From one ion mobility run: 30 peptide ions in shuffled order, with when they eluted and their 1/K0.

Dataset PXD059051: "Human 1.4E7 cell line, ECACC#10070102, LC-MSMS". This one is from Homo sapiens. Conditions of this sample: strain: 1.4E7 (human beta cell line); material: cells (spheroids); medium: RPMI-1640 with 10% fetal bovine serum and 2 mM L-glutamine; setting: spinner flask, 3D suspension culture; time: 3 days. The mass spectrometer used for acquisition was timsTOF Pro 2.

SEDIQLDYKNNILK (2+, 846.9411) RT 26.4 min; 1/K0 = 1.078
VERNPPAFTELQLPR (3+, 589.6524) RT 31.0 min; 1/K0 = 0.806
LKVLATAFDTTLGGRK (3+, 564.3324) RT 28.4 min; 1/K0 = 0.870
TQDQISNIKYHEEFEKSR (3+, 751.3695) RT 15.1 min; 1/K0 = 0.962
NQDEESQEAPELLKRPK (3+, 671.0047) RT 15.1 min; 1/K0 = 0.903
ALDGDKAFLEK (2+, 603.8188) RT 17.8 min; 1/K0 = 0.921
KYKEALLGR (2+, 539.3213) RT 9.7 min; 1/K0 = 0.849
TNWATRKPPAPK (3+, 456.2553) RT 9.0 min; 1/K0 = 0.771
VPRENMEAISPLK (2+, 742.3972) RT 20.7 min; 1/K0 = 1.003
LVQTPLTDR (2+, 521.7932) RT 18.1 min; 1/K0 = 0.855
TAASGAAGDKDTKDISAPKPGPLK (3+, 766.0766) RT 11.4 min; 1/K0 = 1.009
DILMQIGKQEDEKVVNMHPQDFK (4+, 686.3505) RT 31.4 min; 1/K0 = 0.916
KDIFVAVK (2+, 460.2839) RT 17.2 min; 1/K0 = 0.775
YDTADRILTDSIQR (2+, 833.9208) RT 25.5 min; 1/K0 = 1.103
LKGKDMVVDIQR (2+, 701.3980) RT 14.6 min; 1/K0 = 0.969
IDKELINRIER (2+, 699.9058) RT 19.3 min; 1/K0 = 0.995
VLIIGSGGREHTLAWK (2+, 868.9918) RT 25.3 min; 1/K0 = 1.148
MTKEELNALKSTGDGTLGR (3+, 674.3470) RT 20.3 min; 1/K0 = 0.908
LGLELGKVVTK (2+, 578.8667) RT 25.7 min; 1/K0 = 0.933
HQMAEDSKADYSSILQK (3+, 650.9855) RT 17.6 min; 1/K0 = 0.908
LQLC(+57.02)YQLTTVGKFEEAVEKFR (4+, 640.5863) RT 40.6 min; 1/K0 = 0.893
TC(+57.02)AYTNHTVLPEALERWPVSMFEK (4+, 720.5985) RT 39.2 min; 1/K0 = 0.950
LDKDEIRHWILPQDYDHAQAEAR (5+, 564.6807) RT 29.2 min; 1/K0 = 0.858
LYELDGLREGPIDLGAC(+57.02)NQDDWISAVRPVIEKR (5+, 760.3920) RT 38.8 min; 1/K0 = 1.006
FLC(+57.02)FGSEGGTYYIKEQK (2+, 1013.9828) RT 30.7 min; 1/K0 = 1.241
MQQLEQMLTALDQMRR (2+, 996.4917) RT 41.6 min; 1/K0 = 1.184
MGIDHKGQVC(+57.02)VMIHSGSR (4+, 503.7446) RT 15.3 min; 1/K0 = 0.793
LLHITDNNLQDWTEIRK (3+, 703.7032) RT 31.8 min; 1/K0 = 0.915
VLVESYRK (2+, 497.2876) RT 9.6 min; 1/K0 = 0.836
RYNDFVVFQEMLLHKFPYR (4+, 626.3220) RT 41.2 min; 1/K0 = 0.872